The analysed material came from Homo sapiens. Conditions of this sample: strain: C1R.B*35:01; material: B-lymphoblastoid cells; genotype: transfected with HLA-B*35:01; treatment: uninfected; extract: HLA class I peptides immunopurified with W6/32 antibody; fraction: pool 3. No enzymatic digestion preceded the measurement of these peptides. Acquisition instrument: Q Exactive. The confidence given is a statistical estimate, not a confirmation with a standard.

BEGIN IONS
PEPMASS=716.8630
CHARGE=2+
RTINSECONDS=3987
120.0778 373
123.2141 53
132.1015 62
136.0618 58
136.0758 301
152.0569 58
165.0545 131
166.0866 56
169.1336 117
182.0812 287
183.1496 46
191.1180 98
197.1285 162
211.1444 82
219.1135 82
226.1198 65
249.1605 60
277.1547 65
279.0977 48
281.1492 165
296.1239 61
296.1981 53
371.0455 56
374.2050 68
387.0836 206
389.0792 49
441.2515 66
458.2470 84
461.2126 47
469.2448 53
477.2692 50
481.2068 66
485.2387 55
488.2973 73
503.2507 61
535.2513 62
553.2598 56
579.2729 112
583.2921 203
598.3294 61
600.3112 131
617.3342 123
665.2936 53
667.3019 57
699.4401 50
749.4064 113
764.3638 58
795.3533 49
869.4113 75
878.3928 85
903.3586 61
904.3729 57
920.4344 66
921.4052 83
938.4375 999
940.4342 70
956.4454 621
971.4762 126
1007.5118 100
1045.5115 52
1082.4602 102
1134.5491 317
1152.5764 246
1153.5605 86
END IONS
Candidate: QPFINPDGSPVVY
Match probability: 99%
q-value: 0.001
From protein: R3H domain-containing protein 1 (R3HDM1, Q15032)
Protein positions: 493-505
Observed mass: 1431.711 Da
What each peak is:
- 120.08: Imm-F
- 136.08: Imm-Y
- 169.13: PV-CO internal
- 182.08: y1
- 197.13: PV internal
- 226.12: b2
- 281.15: y2
- 296.20: PVV internal
- 469.24: b4-NH3
- 477.27: y4
- 553.26: PDGSPV internal
- 583.29: b5-NH3
- 600.31: b5
- 869.41: b8
- 938.44: b9-H2O
- 956.45: b9
- 1134.55: b11-H2O
- 1152.58: b11